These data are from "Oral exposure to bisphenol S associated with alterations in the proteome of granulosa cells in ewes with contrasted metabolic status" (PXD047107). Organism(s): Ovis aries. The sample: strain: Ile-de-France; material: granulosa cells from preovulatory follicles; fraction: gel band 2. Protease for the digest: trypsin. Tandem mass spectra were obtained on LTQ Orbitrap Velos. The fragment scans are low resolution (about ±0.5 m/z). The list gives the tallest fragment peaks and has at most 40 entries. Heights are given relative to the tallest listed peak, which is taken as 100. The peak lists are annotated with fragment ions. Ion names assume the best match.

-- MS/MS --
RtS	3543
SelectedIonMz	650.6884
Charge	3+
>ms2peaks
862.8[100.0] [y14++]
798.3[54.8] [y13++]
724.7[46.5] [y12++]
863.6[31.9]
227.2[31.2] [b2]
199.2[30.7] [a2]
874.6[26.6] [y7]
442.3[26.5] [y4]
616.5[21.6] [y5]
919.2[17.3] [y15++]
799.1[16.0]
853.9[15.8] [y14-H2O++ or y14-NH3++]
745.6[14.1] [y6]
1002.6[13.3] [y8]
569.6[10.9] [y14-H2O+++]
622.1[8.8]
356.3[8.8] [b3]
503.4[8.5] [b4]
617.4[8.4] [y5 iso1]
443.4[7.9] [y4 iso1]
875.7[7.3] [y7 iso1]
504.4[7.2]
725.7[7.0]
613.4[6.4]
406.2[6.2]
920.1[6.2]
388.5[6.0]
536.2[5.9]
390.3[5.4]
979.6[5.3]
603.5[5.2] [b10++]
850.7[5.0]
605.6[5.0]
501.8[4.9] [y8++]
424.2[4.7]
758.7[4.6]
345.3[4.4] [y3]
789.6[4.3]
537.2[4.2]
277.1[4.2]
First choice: ILEFFGLKKEEC[Propionamide]PAVR 90%
Modifications: propionamide on C12
Molecular formula: C90H144N22O24S
Intensity explained: 76%
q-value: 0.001
Order not shown by the fragments: F5-K8, A14-R16